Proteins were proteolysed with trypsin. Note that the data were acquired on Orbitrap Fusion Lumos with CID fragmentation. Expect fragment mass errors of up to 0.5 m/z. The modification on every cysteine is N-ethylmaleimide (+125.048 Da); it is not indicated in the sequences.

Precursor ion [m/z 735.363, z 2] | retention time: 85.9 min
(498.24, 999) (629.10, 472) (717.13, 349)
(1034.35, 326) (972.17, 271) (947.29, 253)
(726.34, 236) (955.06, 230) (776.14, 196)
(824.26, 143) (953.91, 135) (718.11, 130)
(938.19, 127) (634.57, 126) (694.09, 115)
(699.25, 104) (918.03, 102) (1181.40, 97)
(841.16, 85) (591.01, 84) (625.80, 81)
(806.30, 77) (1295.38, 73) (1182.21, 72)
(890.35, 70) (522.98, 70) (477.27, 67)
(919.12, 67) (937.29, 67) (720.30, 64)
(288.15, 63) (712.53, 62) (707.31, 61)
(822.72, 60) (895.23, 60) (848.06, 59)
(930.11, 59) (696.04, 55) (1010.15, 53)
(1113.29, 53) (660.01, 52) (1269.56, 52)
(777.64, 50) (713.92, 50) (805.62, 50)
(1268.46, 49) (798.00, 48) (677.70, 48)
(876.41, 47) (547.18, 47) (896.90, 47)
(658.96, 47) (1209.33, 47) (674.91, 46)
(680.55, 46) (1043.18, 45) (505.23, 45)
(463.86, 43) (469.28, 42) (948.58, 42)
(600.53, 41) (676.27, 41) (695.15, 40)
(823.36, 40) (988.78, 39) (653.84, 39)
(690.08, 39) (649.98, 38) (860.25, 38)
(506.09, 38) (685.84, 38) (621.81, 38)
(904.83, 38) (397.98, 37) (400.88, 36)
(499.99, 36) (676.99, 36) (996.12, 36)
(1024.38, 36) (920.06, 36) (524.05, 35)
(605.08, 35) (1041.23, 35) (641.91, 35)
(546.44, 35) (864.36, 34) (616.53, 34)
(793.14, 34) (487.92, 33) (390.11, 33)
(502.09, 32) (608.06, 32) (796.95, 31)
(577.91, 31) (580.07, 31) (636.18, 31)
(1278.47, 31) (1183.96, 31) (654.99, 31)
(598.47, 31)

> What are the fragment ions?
[(498.24, "y4"), (629.10, "y5 +M"), (776.14, "y6 +F"), (890.35, "y7 +N"), (947.29, "y8 +G"), (1034.35, "y9 +S"), (1181.40, "y10 +F"), (591.01, "y10 2+"), (1268.46, "y11 +S"), (634.57, "y11 2+"), (522.98, "b5"), (580.07, "b6 +G"), (694.09, "b7 +N"), (841.16, "b8 +F"), (972.17, "b9 +M"), (1295.38, "b12 +PIL"), (625.80, "y11-H2O 2+"), (824.26, "b8-NH3"), (1278.47, "b12-NH3"), (726.34, "precursor-H2O 2+"), (695.15, "b7 iso1")]

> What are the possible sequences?
SNSFSGNFMPILR, very strong, 99%

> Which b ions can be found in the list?
b5, b6, b7, b8, b9 and b12.

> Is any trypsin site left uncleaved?
Zero missed sites.